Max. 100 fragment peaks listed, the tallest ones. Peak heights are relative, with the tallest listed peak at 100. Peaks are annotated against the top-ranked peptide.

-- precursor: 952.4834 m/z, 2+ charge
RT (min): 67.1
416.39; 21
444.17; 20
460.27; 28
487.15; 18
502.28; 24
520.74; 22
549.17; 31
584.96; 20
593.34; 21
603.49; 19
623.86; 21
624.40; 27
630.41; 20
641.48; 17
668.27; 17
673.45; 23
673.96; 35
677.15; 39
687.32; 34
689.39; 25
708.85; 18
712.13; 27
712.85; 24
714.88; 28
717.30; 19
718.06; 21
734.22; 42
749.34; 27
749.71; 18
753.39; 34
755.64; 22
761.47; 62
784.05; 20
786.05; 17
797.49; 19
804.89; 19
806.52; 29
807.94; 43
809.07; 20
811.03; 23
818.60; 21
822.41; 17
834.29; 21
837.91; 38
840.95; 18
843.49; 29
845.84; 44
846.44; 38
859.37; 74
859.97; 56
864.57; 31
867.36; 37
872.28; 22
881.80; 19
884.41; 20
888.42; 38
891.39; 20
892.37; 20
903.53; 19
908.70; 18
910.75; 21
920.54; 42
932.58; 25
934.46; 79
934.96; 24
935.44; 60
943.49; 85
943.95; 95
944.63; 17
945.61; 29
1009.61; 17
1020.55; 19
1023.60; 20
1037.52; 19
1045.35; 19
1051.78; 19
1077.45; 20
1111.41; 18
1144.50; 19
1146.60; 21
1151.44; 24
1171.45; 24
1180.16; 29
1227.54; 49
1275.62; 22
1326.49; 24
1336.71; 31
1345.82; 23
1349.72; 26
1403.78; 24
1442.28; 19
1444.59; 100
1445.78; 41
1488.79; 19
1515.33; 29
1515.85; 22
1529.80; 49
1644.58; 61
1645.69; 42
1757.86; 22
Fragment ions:
mz,ion
444.17,b4
460.27,y4
630.41,y6
687.32,y14++
859.37,b9
943.49,prec-H2O++
1045.35,y10
1144.50,y11
1146.60,b12
1444.59,b15
1445.78,b15 iso1
1515.85,b16
1644.58,b17
1645.69,b17 iso1
1757.86,b18
Plausible peptides:
  RTGESTAGVSAEQAVAELK, probability 98%
Error: -6.5 ppm | Cleavages seen: 10 of 18 | Observed mass: 1902.952 Da

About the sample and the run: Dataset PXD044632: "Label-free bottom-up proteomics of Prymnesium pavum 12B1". Species sampled: Prymnesium parvum. Experimental condition: strain: 12B1; material: lyophilized cell pellet; extract: tryptic peptides (urea/SDS lysate). Peptides were produced with trypsin as the protease. These are CID spectra acquired on Orbitrap Fusion. Fragments were measured at unit resolution, so match them within 0.5 m/z.